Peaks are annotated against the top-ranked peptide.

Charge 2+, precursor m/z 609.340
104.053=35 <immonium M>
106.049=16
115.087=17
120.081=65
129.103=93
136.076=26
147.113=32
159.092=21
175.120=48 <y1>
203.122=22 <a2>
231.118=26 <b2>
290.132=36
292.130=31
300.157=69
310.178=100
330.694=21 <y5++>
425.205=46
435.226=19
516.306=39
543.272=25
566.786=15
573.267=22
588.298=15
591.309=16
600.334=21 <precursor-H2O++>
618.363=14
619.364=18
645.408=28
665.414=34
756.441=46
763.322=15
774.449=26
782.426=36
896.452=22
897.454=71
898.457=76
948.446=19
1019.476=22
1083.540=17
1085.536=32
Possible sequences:
- VMVLDVETRR (90%)
Chemical formula: C51H92N16O16S | Calculated mass: 1216.6598 Da | Matched intensity: 13% | Bonds covered: 3 of 9 | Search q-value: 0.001 | From protein: ATP-dependent RNA helicase, DEAD/DEAH box family (DVU_0256, Q72FF8) | Position in protein: 948-957

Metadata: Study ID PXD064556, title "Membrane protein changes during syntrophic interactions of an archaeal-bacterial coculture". Species in the dataset: Nitratidesulfovibrio vulgaris str. Hildenborough and Methanococcus maripaludis S2. Experimental condition: material: whole cells; medium: CCMA medium, anaerobic, 37 °C; time: stationary phase. The peptides result from digestion with trypsin. Fragmentation by HCD; spectra measured on Orbitrap Exploris 480.